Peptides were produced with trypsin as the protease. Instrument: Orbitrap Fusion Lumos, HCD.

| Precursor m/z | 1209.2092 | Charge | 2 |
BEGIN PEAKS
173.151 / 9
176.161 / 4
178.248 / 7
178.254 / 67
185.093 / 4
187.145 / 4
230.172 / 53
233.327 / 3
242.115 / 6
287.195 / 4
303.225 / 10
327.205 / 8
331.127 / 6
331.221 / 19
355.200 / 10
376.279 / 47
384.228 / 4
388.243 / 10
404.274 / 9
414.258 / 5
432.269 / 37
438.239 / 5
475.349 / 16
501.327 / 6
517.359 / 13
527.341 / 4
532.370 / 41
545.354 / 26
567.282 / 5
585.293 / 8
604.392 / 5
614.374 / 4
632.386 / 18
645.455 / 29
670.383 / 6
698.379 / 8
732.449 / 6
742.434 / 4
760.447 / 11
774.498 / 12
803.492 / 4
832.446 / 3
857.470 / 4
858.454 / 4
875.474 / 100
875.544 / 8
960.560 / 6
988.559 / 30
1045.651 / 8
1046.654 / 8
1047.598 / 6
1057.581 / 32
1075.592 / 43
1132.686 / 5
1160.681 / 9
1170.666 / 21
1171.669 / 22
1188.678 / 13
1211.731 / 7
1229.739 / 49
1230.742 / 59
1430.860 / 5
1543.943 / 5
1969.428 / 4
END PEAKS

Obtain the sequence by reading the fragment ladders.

Precursor record: m/z 1209.2092 | charge 2+ | neutral mass 2416.404 Da.

y ladder as read from the C-terminus, with water plus a proton (19.018) as the base:
y1 376.279: +357.261 = K(+229.16)
y2 475.349: +99.070 = V
y3 532.370: +57.021 = G
y4 645.455: +113.085 = L/I
y5 774.498: +129.043 = E
y6 875.544: +101.046 = T
y8 1045.651: +170.107 = maybe A + V, or G + L/I; order not shown
y9 1132.686: +87.035 = S
y10 1229.739: +97.053 = P
Delta (MH+ - last y): 1187.67 = a gap, left open

The b series is read from the N-terminus and starts from a proton (1.007):
b1 331.221: +330.214 = T with the terminal +229.16
b2 432.269: +101.048 = T
b3 545.354: +113.085 = L/I
b4 632.386: +87.032 = S
b5 760.447: +128.061 = Q
b6 875.474: +115.027 = D
b7 988.559: +113.085 = L/I
b8 1075.592: +87.033 = S
b9 1188.678: +113.086 = L/I

These steps get as far as (+229.16)-TTLSQDLSLPS[gap 170.107]TELGVK(+229.16), leaving the gaps open. Leu and Ile weigh the same, so both are written L.

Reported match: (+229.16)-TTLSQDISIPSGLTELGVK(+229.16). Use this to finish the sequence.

170.107: GL, 170.106 by calculation
Its calculated mass is 2416.383 Da, and the precursor gives 2416.404.

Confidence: 99%
Peak annotations: [(376.279, "y1 +K(+229.16)"), (475.349, "y2 +V"), (532.370, "y3 +G"), (645.455, "y4 +L"), (774.498, "y5 +E"), (875.544, "y6 +T"), (1045.651, "y8 +GL"), (1132.686, "y9 +S"), (1229.739, "y10 +P"), (331.221, "b1 +(+229.16)-T"), (432.269, "b2 +T"), (545.354, "b3 +L"), (632.386, "b4 +S"), (760.447, "b5 +Q"), (875.474, "b6 +D"), (988.559, "b7 +I"), (1075.592, "b8 +S"), (1188.678, "b9 +I"), (1211.731, "y10-H2O"), (414.258, "b2-H2O"), (527.341, "b3-H2O"), (614.374, "b4-H2O"), (742.434, "b5-H2O"), (857.470, "b6-H2O"), (858.454, "b6-NH3"), (1057.581, "b8-H2O"), (1170.666, "b9-H2O"), (303.225, "a1"), (404.274, "a2"), (517.359, "a3"), (604.392, "a4"), (732.449, "a5"), (960.560, "a7"), (1047.598, "a8"), (1160.681, "a9"), (185.093, "int. PS"), (242.115, "int. PSG"), (331.127, "int. SQD"), (355.200, "int. IPSG"), (585.293, "int. PSGLTE"), (230.172, "tag ion"), (1046.654, "y8+i"), (1171.669, "b9-H2O+i"), (1230.742, "y10+i")]